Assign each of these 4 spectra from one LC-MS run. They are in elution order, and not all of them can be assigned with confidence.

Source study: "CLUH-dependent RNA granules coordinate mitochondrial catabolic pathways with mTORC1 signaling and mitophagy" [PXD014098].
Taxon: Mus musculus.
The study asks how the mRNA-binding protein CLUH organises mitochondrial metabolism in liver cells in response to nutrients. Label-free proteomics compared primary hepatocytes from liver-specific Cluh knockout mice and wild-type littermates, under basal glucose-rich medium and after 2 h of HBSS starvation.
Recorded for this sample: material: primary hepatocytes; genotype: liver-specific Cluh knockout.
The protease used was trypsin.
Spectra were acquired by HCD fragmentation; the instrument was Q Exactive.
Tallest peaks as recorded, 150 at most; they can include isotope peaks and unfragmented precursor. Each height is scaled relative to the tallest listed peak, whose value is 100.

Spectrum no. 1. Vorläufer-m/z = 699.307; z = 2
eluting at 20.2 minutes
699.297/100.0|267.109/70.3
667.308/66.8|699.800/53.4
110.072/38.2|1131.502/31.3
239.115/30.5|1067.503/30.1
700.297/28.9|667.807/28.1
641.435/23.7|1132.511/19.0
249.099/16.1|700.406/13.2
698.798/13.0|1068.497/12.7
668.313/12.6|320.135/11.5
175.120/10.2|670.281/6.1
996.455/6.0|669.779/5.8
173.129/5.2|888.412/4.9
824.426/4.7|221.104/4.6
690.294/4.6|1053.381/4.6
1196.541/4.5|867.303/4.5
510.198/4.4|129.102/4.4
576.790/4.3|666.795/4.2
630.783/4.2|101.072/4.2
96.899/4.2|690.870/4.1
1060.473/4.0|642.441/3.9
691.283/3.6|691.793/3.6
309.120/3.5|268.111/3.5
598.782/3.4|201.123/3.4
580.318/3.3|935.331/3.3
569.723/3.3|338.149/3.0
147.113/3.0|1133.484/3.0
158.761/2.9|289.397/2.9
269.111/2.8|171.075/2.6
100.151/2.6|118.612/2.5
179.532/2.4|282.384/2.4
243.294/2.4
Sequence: HEAGDM(ox)MGGHAIR
P(correct): 50%
Other contenders: HEAGDMM(ox)GGHAIR, probability 40%
Positional isomers that this scan does not fully resolve.
Protein match: Cathepsin B (Ctsb, P10605)
Protein positions: 269-281
Protein's organism: Mus musculus
Fragment assignments (top candidate):
175.12,y1
888.41,y8
1060.47,y10
1131.50,y11
630.78,y12(2+)
267.11,b2
338.15,b3
510.20,b5
824.43,y8-CH4SO
598.78,y12-CH4SO(2+)
249.10,b2-H2O
320.14,b3-H2O
239.12,a2
667.31,p-CH4SO(2+)
690.29,p-H2O(2+)
110.07,H immonium
268.11,b2 iso1
667.81,p-CH4SO(2+) iso1
668.31,p-CH4SO(2+) iso2
1132.51,y11 iso1

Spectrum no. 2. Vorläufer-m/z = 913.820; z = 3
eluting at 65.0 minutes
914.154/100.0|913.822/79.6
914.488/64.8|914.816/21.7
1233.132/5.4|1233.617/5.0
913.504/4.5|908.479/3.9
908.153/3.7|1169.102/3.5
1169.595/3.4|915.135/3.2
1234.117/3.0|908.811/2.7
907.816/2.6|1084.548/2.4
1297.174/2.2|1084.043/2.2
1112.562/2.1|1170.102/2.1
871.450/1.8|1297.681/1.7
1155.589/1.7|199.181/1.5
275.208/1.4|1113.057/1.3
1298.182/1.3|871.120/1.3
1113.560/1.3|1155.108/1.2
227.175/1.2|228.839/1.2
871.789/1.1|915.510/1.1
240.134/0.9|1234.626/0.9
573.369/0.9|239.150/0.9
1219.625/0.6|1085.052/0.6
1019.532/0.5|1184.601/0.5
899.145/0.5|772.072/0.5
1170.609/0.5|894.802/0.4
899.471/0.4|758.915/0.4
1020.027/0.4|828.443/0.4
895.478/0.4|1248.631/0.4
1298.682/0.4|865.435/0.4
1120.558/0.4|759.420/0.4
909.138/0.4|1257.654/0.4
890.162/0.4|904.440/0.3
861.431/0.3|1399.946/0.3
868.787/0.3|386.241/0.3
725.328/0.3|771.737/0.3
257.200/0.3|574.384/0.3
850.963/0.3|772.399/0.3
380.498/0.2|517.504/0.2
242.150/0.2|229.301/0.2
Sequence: LIAEGTAPRRPQPEEGATYEGIQKK
P(correct): 90%
Protein match: Cytosolic 10-formyltetrahydrofolate dehydrogenase (Aldh1l1, Q8R0Y6)
Protein positions: 182-206
Protein's organism: Mus musculus
Order taken from the database: A3-E14, E15-Y19
Fragment assignments:
275.21,y2
573.37,y5
227.18,b2
758.92,b14(2+)
1019.53,b19(2+)
1084.04,b20(2+)
1112.56,b21(2+)
1169.10,b22(2+)
1233.13,b23(2+)
1297.17,b24(2+)
257.20,y2-H2O
386.24,y3-NH3
1248.63,y23-NH3(2+)
199.18,a2
907.82,p-H2O(3+)
913.82,p(3+)
242.15,int. IQ
759.42,b14(2+) iso1
908.15,p-H2O(3+) iso1
914.15,p(3+) iso1
914.49,p(3+) iso2
914.82,p(3+) iso3
1020.03,b19(2+) iso1
1084.55,b20(2+) iso1
1085.05,b20(2+) iso2
1113.06,b21(2+) iso1
1113.56,b21(2+) iso2
1169.60,b22(2+) iso1
1170.10,b22(2+) iso2
1170.61,b22(2+) iso3
1297.68,b24(2+) iso1
1298.18,b24(2+) iso2
1298.68,b24(2+) iso3

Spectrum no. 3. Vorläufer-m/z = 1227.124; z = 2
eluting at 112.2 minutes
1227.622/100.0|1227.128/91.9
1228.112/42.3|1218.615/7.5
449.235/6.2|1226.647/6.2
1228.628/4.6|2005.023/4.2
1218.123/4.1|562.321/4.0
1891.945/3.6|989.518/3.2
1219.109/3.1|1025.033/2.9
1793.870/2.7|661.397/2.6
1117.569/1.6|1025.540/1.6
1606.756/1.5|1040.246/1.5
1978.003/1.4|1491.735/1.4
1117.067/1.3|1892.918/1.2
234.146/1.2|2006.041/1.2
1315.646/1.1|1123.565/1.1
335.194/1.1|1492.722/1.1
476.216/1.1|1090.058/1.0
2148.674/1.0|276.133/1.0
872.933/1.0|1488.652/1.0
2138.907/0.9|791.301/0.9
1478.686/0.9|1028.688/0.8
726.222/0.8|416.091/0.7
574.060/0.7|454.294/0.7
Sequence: FQEAPEEGRASIYQSVVINTSK
P(correct): 99%
Protein match: Flavin-containing monooxygenase 5 (Fmo5, P97872)
Protein positions: 44-65
Protein's organism: Mus musculus
Order taken from the database: F1-Q2, P5-I12, S15-V16, S21-K22
Fragment assignments:
234.15,y2
335.19,y3
449.24,y4
562.32,y5
661.40,y6
1978.00,y18
989.52,y18(2+)
1025.03,y19(2+)
276.13,b2
476.22,b4
1315.65,b12
1478.69,b13
1606.76,b14
1891.95,b17
2005.02,b18
1218.12,p-H2O(2+)
1218.62,p-NH3(2+)
1227.13,p(2+)
1025.54,y19(2+) iso1
1219.11,p-NH3(2+) iso1
1227.62,p(2+) iso1
2006.04,b18 iso1

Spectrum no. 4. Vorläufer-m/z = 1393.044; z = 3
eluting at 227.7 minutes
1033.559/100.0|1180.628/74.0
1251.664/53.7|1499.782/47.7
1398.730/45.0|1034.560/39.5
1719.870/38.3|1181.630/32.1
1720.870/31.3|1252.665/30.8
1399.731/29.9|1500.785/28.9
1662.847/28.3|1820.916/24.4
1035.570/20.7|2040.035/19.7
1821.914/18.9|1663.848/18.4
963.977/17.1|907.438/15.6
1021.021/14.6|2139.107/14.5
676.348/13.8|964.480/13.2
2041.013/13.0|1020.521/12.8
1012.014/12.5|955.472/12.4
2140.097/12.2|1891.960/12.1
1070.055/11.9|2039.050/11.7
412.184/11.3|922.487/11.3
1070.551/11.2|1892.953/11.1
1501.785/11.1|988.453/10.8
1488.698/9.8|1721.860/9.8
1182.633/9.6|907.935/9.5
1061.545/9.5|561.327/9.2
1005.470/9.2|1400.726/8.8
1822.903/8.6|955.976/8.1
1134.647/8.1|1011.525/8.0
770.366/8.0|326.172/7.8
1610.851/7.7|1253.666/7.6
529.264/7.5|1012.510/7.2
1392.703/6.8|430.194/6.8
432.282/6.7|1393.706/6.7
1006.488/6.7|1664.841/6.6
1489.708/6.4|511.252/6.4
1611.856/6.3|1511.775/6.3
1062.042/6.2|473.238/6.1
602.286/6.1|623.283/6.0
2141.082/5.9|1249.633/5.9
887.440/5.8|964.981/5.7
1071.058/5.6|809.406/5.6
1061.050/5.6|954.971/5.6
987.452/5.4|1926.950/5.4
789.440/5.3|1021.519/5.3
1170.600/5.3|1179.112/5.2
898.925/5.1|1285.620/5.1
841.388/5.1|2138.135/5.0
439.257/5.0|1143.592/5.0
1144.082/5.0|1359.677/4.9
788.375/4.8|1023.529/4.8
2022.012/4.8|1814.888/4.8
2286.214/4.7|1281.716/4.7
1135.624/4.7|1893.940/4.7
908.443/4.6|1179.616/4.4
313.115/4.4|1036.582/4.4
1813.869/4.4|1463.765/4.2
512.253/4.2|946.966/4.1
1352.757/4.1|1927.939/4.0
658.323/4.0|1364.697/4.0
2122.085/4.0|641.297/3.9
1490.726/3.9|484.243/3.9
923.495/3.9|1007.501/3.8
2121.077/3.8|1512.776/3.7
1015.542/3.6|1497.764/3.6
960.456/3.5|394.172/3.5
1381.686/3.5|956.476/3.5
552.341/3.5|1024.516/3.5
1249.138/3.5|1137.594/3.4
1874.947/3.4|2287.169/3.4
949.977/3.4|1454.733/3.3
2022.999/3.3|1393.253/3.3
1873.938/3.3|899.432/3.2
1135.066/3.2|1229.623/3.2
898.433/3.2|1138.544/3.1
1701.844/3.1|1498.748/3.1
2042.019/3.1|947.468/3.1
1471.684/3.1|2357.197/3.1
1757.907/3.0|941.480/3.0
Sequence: ENSVVFNNTPKEEPIDIIVFATGYTFAFPFLDESVVK
P(correct): 99%
Protein match: Flavin-containing monooxygenase 1 (Fmo1, P50285)
Protein positions: 308-344
Protein's organism: Mus musculus
Order taken from the database: E1-V4, F6-T9, P10-E13, P14-D16, P29-F30, S34-K37
Fragment assignments:
432.28,y4
561.33,y5
676.35,y6
789.44,y7
1033.56,y9
1180.63,y10
1251.66,y11
1398.73,y12
1499.78,y13
1662.85,y14
1719.87,y15
1820.92,y16
1891.96,y17
430.19,b4
529.26,b5
1005.47,b9
1488.70,b13
1813.87,b16
907.44,b16(2+)
1926.95,b17
963.98,b17(2+)
2040.04,b18
1020.52,b18(2+)
2139.11,b19
1070.06,b19(2+)
1143.59,b20(2+)
2357.20,b21
1179.11,b21(2+)
1229.62,b22(2+)
1015.54,y9-H2O
1701.84,y15-H2O
1873.94,y17-H2O
313.12,b3-H2O
412.18,b4-H2O
511.25,b5-H2O
658.32,b6-H2O
987.45,b9-H2O
1471.68,b13-NH3
898.43,b16-H2O(2+)
898.93,b16-NH3(2+)
954.97,b17-H2O(2+)
955.47,b17-NH3(2+)
2022.01,b18-H2O
1011.53,b18-H2O(2+)
1012.01,b18-NH3(2+)
2121.08,b19-H2O
1061.05,b19-H2O(2+)
1061.55,b19-NH3(2+)
1135.07,b20-NH3(2+)
1170.60,b21-NH3(2+)
1249.14,b23-H2O(2+)
1249.63,b23-NH3(2+)
1454.73,b26-H2O(2+)
326.17,int. PID
439.26,int. PIDI
473.24,int. PFLD
484.24,int. PKEE
552.34,int. PIDII
602.29,int. PFLDE
512.25,b5-H2O iso1
899.43,b16-NH3(2+) iso1
907.94,b16(2+) iso1
908.44,b16(2+) iso2
955.98,b17-NH3(2+) iso1
956.48,b17-NH3(2+) iso2
964.48,b17(2+) iso1
964.98,b17(2+) iso2
1012.51,b18-NH3(2+) iso1
1021.02,b18(2+) iso1
1021.52,b18(2+) iso2
1034.56,y9 iso1
1035.57,y9 iso2
1036.58,y9 iso3
1062.04,b19-NH3(2+) iso1
1070.55,b19(2+) iso1
1071.06,b19(2+) iso2
1179.62,b21(2+) iso1
1181.63,y10 iso1
1182.63,y10 iso2
1252.67,y11 iso1
1253.67,y11 iso2
1399.73,y12 iso1
1400.73,y12 iso2
1489.71,b13 iso1
1500.79,y13 iso1
1501.79,y13 iso2
1663.85,y14 iso1
1664.84,y14 iso2
1720.87,y15 iso1
1721.86,y15 iso2
1821.91,y16 iso1
1822.90,y16 iso2
1874.95,y17-H2O iso1
1892.95,y17 iso1
1927.94,b17 iso1
2023.00,b18-H2O iso1
2122.09,b19-H2O iso1
2140.10,b19 iso1